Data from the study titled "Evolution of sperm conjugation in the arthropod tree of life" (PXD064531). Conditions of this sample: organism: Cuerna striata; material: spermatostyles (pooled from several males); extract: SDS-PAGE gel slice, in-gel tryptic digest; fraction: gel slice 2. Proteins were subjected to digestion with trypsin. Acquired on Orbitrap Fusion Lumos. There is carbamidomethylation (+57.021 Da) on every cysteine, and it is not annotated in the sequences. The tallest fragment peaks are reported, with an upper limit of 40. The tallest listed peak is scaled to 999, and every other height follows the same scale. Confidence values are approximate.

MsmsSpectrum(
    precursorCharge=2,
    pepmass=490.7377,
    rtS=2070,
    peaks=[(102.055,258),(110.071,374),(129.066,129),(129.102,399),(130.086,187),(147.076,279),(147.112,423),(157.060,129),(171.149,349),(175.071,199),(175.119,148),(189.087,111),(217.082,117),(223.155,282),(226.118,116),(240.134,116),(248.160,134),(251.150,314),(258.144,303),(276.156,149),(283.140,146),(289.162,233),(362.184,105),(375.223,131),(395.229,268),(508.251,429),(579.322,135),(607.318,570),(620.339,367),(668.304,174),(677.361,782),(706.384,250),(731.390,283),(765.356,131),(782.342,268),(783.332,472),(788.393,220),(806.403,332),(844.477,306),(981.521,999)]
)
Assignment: SSEGPQFTK
Posterior probability: 0.99
Modified residues: none | Calculated mass: 979.4611 Da | Mass error: -0.2 ppm | Bond coverage: 6 of 8 | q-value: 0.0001 | From protein: Uncharacterized protein (g.37678, A0A1B6F2Y0) | Protein positions: 113-121 | Observed mass: 979.461 Da
Matched peaks: 102.06 immonium E | 129.10 y1-H2O | 130.09 y1-NH3 | 147.08 a2 | 147.11 y1 | 157.06 b2-H2O | 175.07 b2 | 248.16 y2 | 283.14 internal-GPQ | 395.23 y3 | 620.34 y5 | 677.36 y6 | 788.39 y7-H2O | 806.40 y7